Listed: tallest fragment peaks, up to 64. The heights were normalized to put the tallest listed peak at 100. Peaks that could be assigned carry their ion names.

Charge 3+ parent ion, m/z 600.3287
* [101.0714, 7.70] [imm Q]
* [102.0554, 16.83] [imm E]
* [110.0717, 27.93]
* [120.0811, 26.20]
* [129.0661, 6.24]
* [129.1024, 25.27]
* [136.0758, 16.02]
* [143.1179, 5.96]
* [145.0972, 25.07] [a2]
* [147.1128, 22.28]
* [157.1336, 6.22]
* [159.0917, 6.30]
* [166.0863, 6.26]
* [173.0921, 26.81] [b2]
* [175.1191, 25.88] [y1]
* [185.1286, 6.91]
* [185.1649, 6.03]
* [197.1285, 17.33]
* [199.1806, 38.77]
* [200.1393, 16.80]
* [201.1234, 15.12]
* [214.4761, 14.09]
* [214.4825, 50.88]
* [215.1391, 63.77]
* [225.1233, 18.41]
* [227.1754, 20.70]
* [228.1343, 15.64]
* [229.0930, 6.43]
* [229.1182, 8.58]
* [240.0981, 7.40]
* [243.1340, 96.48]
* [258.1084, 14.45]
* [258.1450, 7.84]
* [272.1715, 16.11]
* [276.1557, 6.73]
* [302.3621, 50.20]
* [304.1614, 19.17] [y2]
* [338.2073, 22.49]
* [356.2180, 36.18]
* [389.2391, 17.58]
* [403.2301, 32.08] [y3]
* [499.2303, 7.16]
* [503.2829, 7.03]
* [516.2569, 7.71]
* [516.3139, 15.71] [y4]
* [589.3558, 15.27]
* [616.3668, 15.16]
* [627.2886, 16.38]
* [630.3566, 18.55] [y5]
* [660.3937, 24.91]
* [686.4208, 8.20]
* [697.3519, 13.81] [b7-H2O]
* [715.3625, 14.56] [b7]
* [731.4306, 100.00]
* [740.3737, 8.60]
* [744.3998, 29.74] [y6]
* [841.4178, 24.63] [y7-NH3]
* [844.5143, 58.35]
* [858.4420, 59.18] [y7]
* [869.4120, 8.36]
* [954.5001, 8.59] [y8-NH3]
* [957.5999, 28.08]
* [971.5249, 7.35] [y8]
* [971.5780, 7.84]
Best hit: TAEQITALINNNLVER - 99%
Calculated mass: 1797.9585 Da
Error: +3.2 ppm
Intensity explained: 25%

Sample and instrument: The analysed material came from Legionella pneumophila. Enzyme: trypsin. MS/MS on Q Exactive, fragmentation by HCD.